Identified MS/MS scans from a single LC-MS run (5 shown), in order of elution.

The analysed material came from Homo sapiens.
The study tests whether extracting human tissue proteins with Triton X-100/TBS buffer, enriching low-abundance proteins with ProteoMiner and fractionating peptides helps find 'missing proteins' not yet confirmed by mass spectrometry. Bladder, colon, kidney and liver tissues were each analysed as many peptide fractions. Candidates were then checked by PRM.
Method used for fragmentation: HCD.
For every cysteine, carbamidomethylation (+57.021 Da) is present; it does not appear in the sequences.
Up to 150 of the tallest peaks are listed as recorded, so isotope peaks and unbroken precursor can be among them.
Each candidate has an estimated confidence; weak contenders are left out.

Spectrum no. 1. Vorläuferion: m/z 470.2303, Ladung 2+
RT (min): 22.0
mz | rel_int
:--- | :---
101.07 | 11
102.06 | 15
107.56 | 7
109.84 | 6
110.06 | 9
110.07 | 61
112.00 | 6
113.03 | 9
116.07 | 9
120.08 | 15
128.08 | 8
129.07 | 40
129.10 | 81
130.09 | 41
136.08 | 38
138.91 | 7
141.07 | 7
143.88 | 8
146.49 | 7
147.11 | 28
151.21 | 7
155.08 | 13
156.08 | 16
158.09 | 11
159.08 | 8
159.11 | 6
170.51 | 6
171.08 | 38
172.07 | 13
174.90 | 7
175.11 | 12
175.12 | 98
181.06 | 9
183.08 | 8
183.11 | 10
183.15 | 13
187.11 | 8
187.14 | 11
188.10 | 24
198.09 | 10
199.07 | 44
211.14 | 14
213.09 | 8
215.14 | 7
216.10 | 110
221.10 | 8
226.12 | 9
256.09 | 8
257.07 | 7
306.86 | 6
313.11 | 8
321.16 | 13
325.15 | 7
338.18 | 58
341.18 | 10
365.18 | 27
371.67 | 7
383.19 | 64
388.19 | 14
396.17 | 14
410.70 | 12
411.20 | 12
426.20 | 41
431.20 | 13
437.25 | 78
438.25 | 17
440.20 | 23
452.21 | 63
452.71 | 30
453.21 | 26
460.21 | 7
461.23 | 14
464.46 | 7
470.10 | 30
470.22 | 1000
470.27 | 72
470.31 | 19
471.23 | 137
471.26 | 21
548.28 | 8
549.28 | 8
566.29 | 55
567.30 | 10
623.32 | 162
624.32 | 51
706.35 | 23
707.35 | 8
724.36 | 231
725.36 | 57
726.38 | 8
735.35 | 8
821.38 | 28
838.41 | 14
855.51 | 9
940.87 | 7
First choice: TNTGEVYR (99%)
Species: Homo sapiens
Observed mass: 938.446 Da
Peak labels:
102.06  imm(E)
136.08  imm(Y)
141.07  int. TG-18
158.09  y(1)-17
159.08  int. TG
175.12  y(1)
188.10  a(2)
198.09  b(2)-18
199.07  b(2)-17
216.10  b(2)
321.16  y(2)-17
338.18  y(2)
410.70  y(7)-18(2+)
411.20  y(7)-17(2+)
437.25  y(3)
438.25  y(3)+i
461.23  precursor-18(2+)
548.28  y(4)-18
566.29  y(4)
567.30  y(4)+i
623.32  y(5)
624.32  y(5)+i
706.35  y(6)-18
707.35  y(6)-18+i
724.36  y(6)
725.36  y(6)+i
821.38  y(7)-17
838.41  y(7)

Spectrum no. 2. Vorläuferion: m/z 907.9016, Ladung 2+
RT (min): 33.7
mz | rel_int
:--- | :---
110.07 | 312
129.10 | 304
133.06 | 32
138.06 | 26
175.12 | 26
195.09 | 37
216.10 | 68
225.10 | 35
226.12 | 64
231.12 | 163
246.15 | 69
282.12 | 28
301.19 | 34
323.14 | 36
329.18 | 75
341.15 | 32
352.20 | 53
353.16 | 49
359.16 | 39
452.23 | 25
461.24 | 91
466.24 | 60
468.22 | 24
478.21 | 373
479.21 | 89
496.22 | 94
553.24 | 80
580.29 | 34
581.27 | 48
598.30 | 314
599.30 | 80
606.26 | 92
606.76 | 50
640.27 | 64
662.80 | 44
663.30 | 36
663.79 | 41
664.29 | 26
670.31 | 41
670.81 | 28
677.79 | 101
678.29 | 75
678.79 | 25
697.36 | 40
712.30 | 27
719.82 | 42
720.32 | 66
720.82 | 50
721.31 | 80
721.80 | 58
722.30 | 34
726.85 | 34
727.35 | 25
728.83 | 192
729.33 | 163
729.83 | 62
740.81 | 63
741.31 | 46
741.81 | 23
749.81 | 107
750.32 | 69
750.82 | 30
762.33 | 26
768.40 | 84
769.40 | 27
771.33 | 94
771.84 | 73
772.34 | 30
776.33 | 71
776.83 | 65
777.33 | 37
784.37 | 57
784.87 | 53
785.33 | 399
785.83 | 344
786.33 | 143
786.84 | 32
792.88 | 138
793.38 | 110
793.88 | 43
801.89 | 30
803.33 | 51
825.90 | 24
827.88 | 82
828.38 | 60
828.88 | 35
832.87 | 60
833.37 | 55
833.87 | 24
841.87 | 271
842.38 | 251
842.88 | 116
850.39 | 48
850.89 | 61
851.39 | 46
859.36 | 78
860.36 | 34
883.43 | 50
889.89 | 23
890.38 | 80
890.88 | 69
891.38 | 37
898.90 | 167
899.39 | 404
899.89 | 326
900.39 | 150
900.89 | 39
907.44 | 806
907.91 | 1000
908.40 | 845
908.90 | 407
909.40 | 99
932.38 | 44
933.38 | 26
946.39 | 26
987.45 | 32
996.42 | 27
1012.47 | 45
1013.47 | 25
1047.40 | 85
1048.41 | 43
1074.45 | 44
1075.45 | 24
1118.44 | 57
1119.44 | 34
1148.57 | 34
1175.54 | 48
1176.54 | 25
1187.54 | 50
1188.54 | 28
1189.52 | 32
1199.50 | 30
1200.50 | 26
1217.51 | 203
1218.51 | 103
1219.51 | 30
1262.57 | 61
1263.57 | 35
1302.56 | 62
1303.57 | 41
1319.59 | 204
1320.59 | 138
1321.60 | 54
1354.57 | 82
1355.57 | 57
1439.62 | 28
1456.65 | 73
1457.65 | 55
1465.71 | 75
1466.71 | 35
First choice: DDKHGSYEDAVHSGALN (99%)
Species: Homo sapiens
Observed mass: 1813.789 Da
Peak labels:
110.07  imm(H)
133.06  y(1)
195.09  int. HG
216.10  int. SGA
225.10  int. HS
246.15  y(2)
282.12  int. HGS
329.18  int. SGAL
341.15  b(3)-18
353.16  int. HSGA
359.16  b(3)
461.24  y(5)
468.22  a(4)
478.21  b(4)-18
479.21  b(4)-18+i
496.22  b(4)
553.24  b(5)
580.29  y(6)-18
581.27  y(6)-17
598.30  y(6)
599.30  y(6)+i
640.27  b(6)
677.79  b(12)(2+)
678.29  b(12)(2+)+i
678.79  b(12)(2+)+2i
697.36  y(7)
712.30  b(13)-18(2+)
719.82  y(14)-18(2+)
720.32  y(14)-17(2+)
720.82  y(14)-17(2+)+i
721.31  b(13)(2+)
721.80  b(13)(2+)+i
722.30  b(13)(2+)+2i
728.83  y(14)(2+)
729.33  y(14)(2+)+i
729.83  y(14)(2+)+2i
740.81  b(14)-18(2+)
741.31  b(14)-18(2+)+i
741.81  b(14)-18(2+)+2i
749.81  b(14)(2+)
750.32  b(14)(2+)+i
750.82  b(14)(2+)+2i
768.40  y(8)
769.40  y(8)+i
776.33  b(15)-18(2+)
776.83  b(15)-18(2+)+i
777.33  b(15)-18(2+)+2i
784.37  y(15)-17(2+)
784.87  y(15)-17(2+)+i
785.33  b(15)(2+)
785.83  b(15)(2+)+i
786.33  b(15)(2+)+2i
786.84  b(15)(2+)+3i
792.88  y(15)(2+)
793.38  y(15)(2+)+i
793.88  y(15)(2+)+2i
803.33  b(7)
832.87  b(16)-18(2+)
833.37  b(16)-18(2+)+i
833.87  b(16)-18(2+)+2i
841.87  b(16)(2+)
842.38  b(16)(2+)+i
842.88  b(16)(2+)+2i
850.39  y(16)(2+)
850.89  y(16)(2+)+i
851.39  y(16)(2+)+2i
883.43  y(9)
898.90  precursor-18(2+)
899.39  precursor-17(2+)
899.89  precursor-17(2+)+i
900.39  precursor-17(2+)+2i
900.89  precursor-17(2+)+3i
932.38  b(8)
933.38  b(8)+i
1012.47  y(10)
1013.47  y(10)+i
1047.40  b(9)
1048.41  b(9)+i
1118.44  b(10)
1119.44  b(10)+i
1175.54  y(11)
1176.54  y(11)+i
1189.52  a(11)
1199.50  b(11)-18
1200.50  b(11)-18+i
1217.51  b(11)
1218.51  b(11)+i
1219.51  b(11)+2i
1262.57  y(12)
1263.57  y(12)+i
1302.56  y(13)-17
1303.57  y(13)-17+i
1319.59  y(13)
1320.59  y(13)+i
1321.60  y(13)+2i
1354.57  b(12)
1355.57  b(12)+i
1439.62  y(14)-17
1456.65  y(14)
1457.65  y(14)+i

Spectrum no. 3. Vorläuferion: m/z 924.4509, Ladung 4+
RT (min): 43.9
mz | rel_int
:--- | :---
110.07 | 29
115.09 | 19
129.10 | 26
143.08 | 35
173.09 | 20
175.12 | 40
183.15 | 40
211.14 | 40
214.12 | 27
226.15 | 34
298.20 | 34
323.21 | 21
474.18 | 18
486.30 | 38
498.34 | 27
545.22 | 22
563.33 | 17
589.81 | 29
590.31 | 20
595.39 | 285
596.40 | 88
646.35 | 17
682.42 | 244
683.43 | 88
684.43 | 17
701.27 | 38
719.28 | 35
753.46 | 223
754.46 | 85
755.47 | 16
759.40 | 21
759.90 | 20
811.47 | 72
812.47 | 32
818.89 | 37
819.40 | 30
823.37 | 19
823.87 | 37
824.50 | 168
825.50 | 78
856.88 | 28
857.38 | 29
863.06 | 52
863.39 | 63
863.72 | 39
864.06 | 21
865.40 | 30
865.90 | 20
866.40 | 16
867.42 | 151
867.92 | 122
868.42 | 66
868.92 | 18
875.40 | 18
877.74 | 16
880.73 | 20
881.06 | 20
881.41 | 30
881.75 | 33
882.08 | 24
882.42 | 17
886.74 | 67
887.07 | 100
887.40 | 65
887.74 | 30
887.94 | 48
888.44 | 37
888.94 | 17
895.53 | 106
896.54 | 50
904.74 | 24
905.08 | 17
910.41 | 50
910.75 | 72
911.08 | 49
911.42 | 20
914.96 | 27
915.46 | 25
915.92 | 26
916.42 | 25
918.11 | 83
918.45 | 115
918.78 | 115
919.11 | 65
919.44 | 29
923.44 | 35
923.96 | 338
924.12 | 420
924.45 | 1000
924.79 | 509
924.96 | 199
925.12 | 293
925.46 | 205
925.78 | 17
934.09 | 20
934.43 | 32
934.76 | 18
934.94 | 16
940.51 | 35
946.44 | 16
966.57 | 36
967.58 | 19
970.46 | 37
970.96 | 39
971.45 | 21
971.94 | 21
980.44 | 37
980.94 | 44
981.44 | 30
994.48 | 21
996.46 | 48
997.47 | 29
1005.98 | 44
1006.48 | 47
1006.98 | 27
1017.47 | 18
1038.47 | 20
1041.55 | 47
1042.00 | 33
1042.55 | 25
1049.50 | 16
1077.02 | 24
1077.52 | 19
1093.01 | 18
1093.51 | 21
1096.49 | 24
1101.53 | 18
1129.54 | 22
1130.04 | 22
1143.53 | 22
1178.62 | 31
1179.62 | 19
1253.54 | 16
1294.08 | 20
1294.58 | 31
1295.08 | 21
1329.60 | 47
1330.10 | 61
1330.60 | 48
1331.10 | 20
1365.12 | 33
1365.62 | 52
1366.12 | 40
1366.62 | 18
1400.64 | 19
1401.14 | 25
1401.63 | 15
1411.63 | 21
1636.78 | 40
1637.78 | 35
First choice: ATGEDASSPPPKTEAASDPQHPAASEGAAAAAASPPLLR (99%)
Species: Homo sapiens
Observed mass: 3693.774 Da
Peak labels:
110.07  imm(H)
115.09  int. AA-28
143.08  int. AA
173.09  b(2)
175.12  y(1)
183.15  int. PL-28
211.14  int. PL
214.12  int. AAA
226.15  int. PK
298.20  y(5)(2+)
323.21  int. PPK
474.18  b(5)
498.34  y(4)
545.22  b(6)
595.39  y(5)
596.40  y(5)+i
682.42  y(6)
683.43  y(6)+i
684.43  y(6)+2i
701.27  b(8)-18
719.28  b(8)
753.46  y(7)
754.46  y(7)+i
755.47  y(7)+2i
824.50  y(8)
825.50  y(8)+i
856.88  b(18)(2+)
857.38  b(18)(2+)+i
863.06  b(27)(3+)
863.39  b(27)(3+)+i
863.72  b(27)(3+)+2i
864.06  b(27)(3+)+3i
886.74  b(28)(3+)
887.07  b(28)(3+)+i
887.40  b(28)(3+)+2i
887.74  b(28)(3+)+3i
895.53  y(9)
896.54  y(9)+i
910.41  b(29)(3+)
910.75  b(29)(3+)+i
911.08  b(29)(3+)+2i
911.42  b(29)(3+)+3i
924.45  precursor(4+)
934.09  b(30)(3+)
934.43  b(30)(3+)+i
934.76  b(30)(3+)+2i
966.57  y(10)
967.58  y(10)+i
1294.08  b(27)(2+)
1294.58  b(27)(2+)+i
1295.08  b(27)(2+)+2i
1329.60  b(28)(2+)
1330.10  b(28)(2+)+i
1330.60  b(28)(2+)+2i
1331.10  b(28)(2+)+3i
1365.12  b(29)(2+)
1365.62  b(29)(2+)+i
1366.12  b(29)(2+)+2i
1366.62  b(29)(2+)+3i
1400.64  b(30)(2+)
1401.14  b(30)(2+)+i
1401.63  b(30)(2+)+2i

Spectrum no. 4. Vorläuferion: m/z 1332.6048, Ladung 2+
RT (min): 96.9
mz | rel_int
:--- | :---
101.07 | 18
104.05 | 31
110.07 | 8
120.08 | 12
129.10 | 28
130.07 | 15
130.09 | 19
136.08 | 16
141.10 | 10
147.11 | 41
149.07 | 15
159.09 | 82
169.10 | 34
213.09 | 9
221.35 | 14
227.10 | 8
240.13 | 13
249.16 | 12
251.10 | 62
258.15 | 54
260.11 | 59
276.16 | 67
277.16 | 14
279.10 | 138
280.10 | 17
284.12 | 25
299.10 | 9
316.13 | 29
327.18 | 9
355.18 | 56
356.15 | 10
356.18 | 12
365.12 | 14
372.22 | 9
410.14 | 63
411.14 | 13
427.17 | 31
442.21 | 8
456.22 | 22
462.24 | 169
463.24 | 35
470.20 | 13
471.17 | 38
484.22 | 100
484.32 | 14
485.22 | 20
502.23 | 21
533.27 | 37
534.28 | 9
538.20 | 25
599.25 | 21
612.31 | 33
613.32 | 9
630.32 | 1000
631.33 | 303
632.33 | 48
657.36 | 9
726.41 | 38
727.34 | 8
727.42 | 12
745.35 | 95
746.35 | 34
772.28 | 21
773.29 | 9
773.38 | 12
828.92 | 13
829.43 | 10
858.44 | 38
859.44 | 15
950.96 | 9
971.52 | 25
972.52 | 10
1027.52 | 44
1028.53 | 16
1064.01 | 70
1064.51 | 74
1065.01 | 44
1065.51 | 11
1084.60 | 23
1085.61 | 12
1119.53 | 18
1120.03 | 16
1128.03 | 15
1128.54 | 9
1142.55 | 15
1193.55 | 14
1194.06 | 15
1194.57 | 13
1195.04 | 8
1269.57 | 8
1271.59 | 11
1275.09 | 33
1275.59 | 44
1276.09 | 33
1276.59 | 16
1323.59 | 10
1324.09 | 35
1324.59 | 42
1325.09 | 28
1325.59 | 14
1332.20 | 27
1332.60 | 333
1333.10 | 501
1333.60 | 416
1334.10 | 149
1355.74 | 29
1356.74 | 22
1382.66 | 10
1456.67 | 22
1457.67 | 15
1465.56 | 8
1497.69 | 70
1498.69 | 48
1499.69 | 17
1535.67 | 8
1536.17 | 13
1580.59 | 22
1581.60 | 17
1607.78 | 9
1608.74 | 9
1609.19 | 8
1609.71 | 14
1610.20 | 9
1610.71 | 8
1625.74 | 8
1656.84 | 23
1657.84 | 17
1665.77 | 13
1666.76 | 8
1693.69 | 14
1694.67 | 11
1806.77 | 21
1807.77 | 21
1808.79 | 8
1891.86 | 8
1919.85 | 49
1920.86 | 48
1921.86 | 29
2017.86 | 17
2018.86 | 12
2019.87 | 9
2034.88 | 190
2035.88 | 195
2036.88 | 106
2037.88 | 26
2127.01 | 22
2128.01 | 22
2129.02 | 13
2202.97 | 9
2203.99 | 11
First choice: DYMQPEEDWDRDLLLDPAWEK (99%)
Species: Homo sapiens
Observed mass: 2663.195 Da
Peak labels:
101.07  imm(Q)
104.05  imm(M)
129.10  y(1)-18
130.09  y(1)-17
136.08  imm(Y)
141.10  int. PA-28
147.11  y(1)
159.09  imm(W)
169.10  int. PA
213.09  int. DP
227.10  int. PE
251.10  a(2)
258.15  y(2)-18
260.11  int. MQ
276.16  y(2)
277.16  y(2)+i
279.10  b(2)
280.10  b(2)+i
284.12  int. DPA
316.13  int. WE
355.18  int. PAW
356.15  int. PEE
356.18  int. PAW+i
410.14  b(3)
411.14  b(3)+i
462.24  y(3)
463.24  y(3)+i
470.20  int. DPAW
471.17  int. PEED
484.22  int. PAWE
485.22  int. PAWE+i
533.27  y(4)
534.28  y(4)+i
538.20  b(4)
612.31  y(5)-18
613.32  y(5)-18+i
630.32  y(5)
631.33  y(5)+i
632.33  y(5)+2i
727.34  y(6)-18
745.35  y(6)
746.35  y(6)+i
772.28  int. PEEDWD
828.92  y(13)(2+)
829.43  y(13)(2+)+i
858.44  y(7)
859.44  y(7)+i
950.96  y(15)(2+)
971.52  y(8)
972.52  y(8)+i
1064.01  y(17)(2+)
1064.51  y(17)(2+)+i
1065.01  y(17)(2+)+2i
1065.51  y(17)(2+)+3i
1084.60  y(9)
1085.61  y(9)+i
1119.53  y(18)-17(2+)
1120.03  y(18)-17(2+)+i
1128.03  y(18)(2+)
1128.54  y(18)(2+)+i
1193.55  y(19)(2+)
1194.06  y(19)(2+)+i
1194.57  y(19)(2+)+2i
1275.09  y(20)(2+)
1275.59  y(20)(2+)+i
1276.09  y(20)(2+)+2i
1276.59  y(20)(2+)+3i
1323.59  precursor-18(2+)
1324.09  precursor-17(2+)
1324.59  precursor-17(2+)+i
1325.09  precursor-17(2+)+2i
1325.59  precursor-17(2+)+3i
1332.60  precursor(2+)
1333.10  precursor(2+)+i
1333.60  precursor(2+)+2i
1334.10  precursor(2+)+3i
1355.74  y(11)
1356.74  y(11)+i
1465.56  b(11)
1580.59  b(12)
1581.60  b(12)+i
1656.84  y(13)
1657.84  y(13)+i
1693.69  b(13)
1806.77  b(14)
1807.77  b(14)+i
1808.79  b(14)+2i
1891.86  a(15)
1919.85  b(15)
1920.86  b(15)+i
1921.86  b(15)+2i
2017.86  b(16)-17
2018.86  b(16)-17+i
2019.87  b(16)-17+2i
2034.88  b(16)
2035.88  b(16)+i
2036.88  b(16)+2i
2037.88  b(16)+3i
2127.01  y(17)
2128.01  y(17)+i
2129.02  y(17)+2i
2202.97  b(18)

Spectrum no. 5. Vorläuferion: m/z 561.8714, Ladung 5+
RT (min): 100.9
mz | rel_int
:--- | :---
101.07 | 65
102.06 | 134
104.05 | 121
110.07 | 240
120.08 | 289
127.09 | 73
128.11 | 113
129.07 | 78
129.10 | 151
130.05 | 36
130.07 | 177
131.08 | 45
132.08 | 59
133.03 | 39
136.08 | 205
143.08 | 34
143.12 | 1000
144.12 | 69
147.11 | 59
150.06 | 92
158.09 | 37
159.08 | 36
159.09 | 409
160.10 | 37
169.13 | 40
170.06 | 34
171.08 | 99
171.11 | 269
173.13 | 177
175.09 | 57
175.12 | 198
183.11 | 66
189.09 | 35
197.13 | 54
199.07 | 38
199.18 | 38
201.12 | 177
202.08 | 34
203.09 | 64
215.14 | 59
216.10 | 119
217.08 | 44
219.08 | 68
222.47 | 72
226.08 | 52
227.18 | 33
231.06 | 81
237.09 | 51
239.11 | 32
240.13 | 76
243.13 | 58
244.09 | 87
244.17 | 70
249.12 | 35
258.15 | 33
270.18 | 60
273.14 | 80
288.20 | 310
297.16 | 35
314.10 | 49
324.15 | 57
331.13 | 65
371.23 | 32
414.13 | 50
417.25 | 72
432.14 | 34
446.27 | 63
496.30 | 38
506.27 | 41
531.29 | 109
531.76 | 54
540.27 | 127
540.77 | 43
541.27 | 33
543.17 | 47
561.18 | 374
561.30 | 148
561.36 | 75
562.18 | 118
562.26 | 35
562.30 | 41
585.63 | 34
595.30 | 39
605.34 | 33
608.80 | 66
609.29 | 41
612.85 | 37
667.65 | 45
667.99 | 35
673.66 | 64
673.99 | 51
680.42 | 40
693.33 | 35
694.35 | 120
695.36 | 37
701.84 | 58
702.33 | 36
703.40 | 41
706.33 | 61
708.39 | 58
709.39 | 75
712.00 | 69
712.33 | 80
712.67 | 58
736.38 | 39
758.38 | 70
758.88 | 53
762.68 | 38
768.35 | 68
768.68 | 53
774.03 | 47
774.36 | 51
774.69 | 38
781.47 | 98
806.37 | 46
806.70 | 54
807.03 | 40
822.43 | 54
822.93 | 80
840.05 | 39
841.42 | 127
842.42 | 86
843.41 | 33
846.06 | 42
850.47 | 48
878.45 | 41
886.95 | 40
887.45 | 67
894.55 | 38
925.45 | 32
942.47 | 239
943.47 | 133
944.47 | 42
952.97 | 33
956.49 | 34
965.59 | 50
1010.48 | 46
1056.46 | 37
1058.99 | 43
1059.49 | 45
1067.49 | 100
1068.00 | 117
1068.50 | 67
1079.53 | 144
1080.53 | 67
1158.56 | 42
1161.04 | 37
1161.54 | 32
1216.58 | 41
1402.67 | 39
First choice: GIVTNWDDMEKIWHHTFYNELR selected as M+1 (90%)
Observed mass: 2804.321 Da (M+1 peak)
Peak labels:
102.06  imm(E)
104.05  imm(M)
110.07  imm(H)
120.08  imm(F)
136.08  imm(Y)
143.12  a(2)
144.12  a(2)+i
158.09  y(1)-17
159.09  imm(W)
160.10  imm(W)+i
171.11  b(2)
173.13  int. VT-28
175.12  y(1)
183.11  int. VT-18
201.12  int. VT
215.14  int. EL-28
216.10  int. TN
226.08  int. NE-18
231.06  int. DD
239.11  int. HT
240.13  int. EK-18
243.13  int. EL
244.09  int. NE
249.12  int. TF
258.15  int. EK
270.18  b(3)
288.20  y(2)
324.15  int. WH
371.23  b(4)
417.25  y(3)
531.29  y(4)
540.27  y(8)(2+)
540.77  y(8)(2+)+i
541.27  y(8)(2+)+2i
608.80  y(9)(2+)
609.29  y(9)(2+)+i
673.66  y(15)(3+)
673.99  y(15)(3+)+i
693.33  b(12)-17(2+)
694.35  y(5)
695.36  y(5)+i
701.84  b(12)(2+)
702.33  b(12)(2+)+i
712.00  y(16)(3+)
712.33  y(16)(3+)+i
712.67  y(16)(3+)+2i
758.38  y(11)(2+)
758.88  y(11)(2+)+i
774.03  y(17)(3+)
774.36  y(17)(3+)+i
774.69  y(17)(3+)+2i
822.43  y(12)(2+)
822.93  y(12)(2+)+i
841.42  y(6)
842.42  y(6)+i
886.95  y(13)(2+)
887.45  y(13)(2+)+i
925.45  y(7)-17
942.47  y(7)
943.47  y(7)+i
944.47  y(7)+2i
1058.99  y(16)-17(2+)
1059.49  y(16)-17(2+)+i
1067.49  y(16)(2+)
1068.00  y(16)(2+)+i
1068.50  y(16)(2+)+2i
1079.53  y(8)
1080.53  y(8)+i
1216.58  y(9)
1402.67  b(12)